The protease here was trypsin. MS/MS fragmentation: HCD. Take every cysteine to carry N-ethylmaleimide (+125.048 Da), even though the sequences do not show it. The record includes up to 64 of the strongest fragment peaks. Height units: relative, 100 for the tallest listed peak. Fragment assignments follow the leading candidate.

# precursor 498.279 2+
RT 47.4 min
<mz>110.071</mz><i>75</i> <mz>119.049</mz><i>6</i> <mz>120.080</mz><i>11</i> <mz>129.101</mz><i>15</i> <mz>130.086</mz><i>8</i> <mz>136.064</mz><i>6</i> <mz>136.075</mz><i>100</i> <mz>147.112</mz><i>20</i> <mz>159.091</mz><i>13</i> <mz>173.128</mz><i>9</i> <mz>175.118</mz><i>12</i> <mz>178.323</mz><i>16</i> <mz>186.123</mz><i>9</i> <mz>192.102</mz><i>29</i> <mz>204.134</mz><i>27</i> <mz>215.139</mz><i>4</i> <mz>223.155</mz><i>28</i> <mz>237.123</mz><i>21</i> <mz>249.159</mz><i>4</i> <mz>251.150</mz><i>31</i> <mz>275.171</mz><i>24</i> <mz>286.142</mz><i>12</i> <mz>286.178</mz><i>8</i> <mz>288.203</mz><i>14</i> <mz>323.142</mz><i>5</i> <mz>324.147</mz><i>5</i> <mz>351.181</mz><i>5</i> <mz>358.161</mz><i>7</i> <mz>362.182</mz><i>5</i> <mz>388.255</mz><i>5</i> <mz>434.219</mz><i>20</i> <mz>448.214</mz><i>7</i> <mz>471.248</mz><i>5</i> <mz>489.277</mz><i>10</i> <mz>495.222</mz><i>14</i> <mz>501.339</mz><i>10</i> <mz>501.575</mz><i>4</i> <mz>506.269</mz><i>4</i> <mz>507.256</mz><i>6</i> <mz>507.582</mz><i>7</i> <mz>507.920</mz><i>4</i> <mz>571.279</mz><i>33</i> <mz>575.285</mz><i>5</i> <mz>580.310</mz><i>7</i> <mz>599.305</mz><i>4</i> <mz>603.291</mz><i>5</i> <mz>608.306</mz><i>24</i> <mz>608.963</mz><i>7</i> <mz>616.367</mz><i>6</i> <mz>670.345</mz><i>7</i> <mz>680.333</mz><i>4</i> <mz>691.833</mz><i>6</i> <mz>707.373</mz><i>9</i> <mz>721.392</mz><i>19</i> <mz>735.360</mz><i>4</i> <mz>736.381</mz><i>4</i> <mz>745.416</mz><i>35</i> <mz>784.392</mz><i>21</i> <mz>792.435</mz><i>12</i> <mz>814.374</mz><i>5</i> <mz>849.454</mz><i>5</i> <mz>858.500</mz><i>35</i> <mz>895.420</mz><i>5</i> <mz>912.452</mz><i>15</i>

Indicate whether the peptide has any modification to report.
Nope.

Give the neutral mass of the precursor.
Taking the proton mass 1.00728 off the m/z and then multiplying by 2 gives 994.543 Da.

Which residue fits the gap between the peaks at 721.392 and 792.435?
The spacing comes out at 71.043. That corresponds to alanine (A), residue mass 71.037.

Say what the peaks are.
147.112 -> y1 +K, 204.134 -> y2 +G, 275.171 -> y3 +A, 388.255 -> y4 +L, 501.339 -> y5 +L, 616.367 -> y6 +D, 745.416 -> y7 +E, 858.500 -> y8 +L, 251.150 -> b2 +HL, 495.222 -> b4 +ED, 608.306 -> b5 +L, 721.392 -> b6 +L, 792.435 -> b7 +A, 849.454 -> b8 +G, 129.101 -> y1-H2O, 130.086 -> y1-NH3, 186.123 -> y2-H2O, 362.182 -> b3-H2O, 223.155 -> a2, 580.310 -> a5, 489.277 -> precursor-H2O++, 358.161 -> LED internal, 471.248 -> LEDL internal, 110.071 -> Imm-H

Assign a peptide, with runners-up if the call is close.
#1 HLEDLLAGK [0.99]

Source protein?
FGENESH: predicted gene_5.409 protein (FGENESH: predicted gene_5.409, A0A0K3CDL2, Rhodotorula toruloides), residues 402 to 410 (shared; other genes: 5).

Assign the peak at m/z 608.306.
The annotation at m/z 608.306 is b5, which stands for the first 5 residues (HLEDL), charge 1+.

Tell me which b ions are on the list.
b2, b4, b5, b6, b7 and b8.

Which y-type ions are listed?
y1, y2, y3, y4, y5, y6, y7 and y8.